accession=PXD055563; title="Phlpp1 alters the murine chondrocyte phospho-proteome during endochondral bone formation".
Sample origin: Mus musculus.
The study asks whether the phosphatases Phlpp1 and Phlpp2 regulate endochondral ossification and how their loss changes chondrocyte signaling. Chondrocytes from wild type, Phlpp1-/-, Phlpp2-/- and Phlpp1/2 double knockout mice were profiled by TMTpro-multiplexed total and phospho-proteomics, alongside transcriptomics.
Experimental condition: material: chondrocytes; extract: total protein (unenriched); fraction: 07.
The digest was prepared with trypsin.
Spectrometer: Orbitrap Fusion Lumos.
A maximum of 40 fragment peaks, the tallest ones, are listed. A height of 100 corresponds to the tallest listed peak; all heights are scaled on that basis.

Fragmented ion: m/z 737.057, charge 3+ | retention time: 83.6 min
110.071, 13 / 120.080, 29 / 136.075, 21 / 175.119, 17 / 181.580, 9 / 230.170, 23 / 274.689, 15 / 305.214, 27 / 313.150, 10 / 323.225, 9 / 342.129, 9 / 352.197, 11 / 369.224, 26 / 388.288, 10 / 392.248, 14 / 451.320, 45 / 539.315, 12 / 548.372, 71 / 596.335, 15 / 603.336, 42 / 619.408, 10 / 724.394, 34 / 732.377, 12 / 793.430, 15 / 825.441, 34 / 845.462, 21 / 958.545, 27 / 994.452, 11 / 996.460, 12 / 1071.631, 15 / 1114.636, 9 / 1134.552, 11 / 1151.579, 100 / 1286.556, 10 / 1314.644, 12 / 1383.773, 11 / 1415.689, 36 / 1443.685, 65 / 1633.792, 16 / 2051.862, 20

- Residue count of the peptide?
  Residue count: 12.

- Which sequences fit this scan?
  [TMTpro]-RWYPEDYEFAPK[TMTpro] - 99%

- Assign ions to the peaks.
  120.080 Imm-F, 136.075 Imm-Y, 274.689 y2 2+, 305.214 intact tag, 342.129 int PED, 451.320 y1, 548.372 y2, 619.408 y3, 793.430 b3-NH3, 1134.552 b6-NH3, 1151.579 b6, 1314.644 b7, 1415.689 a8, 1443.685 b8

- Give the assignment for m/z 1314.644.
  The peak at m/z 1314.644 is assigned to b7, which represents the first 7 residues (RWYPEDY), charge 1+.

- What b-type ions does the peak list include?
  b6, b7 and b8.

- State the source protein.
  Oligoribonuclease, mitochondrial (Rexo2, Q9D8S4), residues 178 to 189.

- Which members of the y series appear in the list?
  y1, y2 and y3.